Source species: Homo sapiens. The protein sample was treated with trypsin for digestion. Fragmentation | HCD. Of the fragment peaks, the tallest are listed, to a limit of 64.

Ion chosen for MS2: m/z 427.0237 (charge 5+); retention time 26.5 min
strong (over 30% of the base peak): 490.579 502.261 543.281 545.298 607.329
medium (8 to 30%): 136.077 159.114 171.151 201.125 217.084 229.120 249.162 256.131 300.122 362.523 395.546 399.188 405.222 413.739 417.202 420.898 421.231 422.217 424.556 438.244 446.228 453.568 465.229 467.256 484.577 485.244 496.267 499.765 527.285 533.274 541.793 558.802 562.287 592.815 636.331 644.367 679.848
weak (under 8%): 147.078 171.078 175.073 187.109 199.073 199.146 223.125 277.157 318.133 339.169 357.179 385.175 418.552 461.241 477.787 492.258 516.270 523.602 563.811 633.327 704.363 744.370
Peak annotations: 413.739 = y7++, 499.765 = y9++ +GD, 543.281 = y10++ +S, 362.523 = y10+++, 592.815 = y11++ +V, 395.546 = y11+++, 636.331 = y12++ +S, 424.556 = y12+++, 679.848 = y13++ +S, 453.568 = y13+++, 744.370 = y14++ +E, 446.228 = b4, 545.298 = b5 +V, 644.367 = b6 +V, 405.222 = y7-NH3++, 527.285 = b5-H2O, 147.078 = internal SS-CO, 159.114 = internal SV-CO, 171.151 = internal VV-CO, 175.073 = internal SS, 187.109 = internal SV, 199.073 = internal TD-H2O, 199.146 = internal VV, 201.125 = internal TV, 217.084 = internal TD, 229.120 = internal VE, 300.122 = internal TDT-H2O, 318.133 = internal TDT, 417.202 = internal TDTV
Rank 1: KTDTVVESSVSGDHSGTLRR
Match probability: 0.90
PTMs: none
Formula: C86H147N29O34
Theoretical neutral mass: 2130.0665 Da
Precursor mass error: +7.3 ppm
Share of listed intensity explained: 57%
Bonds covered: 9 of 19
Protein match: Rho guanine nucleotide exchange factor 38 (ARHGEF38, Q9NXL2)
Protein's organism: Homo sapiens
Precursor neutral mass: 2130.082 Da